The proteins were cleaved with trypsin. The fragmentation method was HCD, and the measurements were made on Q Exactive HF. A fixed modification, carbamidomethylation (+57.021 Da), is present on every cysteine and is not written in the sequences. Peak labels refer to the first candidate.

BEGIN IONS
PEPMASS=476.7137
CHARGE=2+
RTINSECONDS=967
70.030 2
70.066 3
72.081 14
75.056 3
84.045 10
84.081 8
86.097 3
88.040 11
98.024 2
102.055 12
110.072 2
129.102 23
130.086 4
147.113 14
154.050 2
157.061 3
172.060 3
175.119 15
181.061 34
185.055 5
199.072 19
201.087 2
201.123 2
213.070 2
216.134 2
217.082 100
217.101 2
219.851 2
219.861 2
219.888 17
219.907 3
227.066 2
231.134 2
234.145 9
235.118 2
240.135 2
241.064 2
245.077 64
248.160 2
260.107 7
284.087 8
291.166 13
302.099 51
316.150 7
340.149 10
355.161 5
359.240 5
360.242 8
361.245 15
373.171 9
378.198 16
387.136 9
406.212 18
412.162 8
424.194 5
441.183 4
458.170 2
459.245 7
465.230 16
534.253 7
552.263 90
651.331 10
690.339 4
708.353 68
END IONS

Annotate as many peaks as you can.
y1 (147.113); y2 (234.145); y3 (291.166); y4 (378.198); y5 (465.230); y6 (552.263); y7 (651.331); y8 (708.353); b2 (245.077); b3 (302.099); y1-H2O (129.102); y1-NH3 (130.086); y2-H2O (216.134); y6-H2O (534.253); y8-H2O (690.339); b2-H2O (227.066); b3-H2O (284.087); a1 (88.040); a2 (217.082); int. EGVS (373.171); immonium V (72.081); immonium E-H2O (84.045); immonium K-NH3 (84.081); immonium E (102.055)

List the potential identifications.
DEGVSSSGSK
Confidence in the match: firm
Runners-up: none close

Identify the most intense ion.
You are looking at a2 at m/z 217.082, which corresponds to the first 2 residues (DE), charge 1+, minus CO.

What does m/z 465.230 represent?
The identity of the m/z 465.230 peak is y5: the last 5 residues (SSGSK), charge 1+.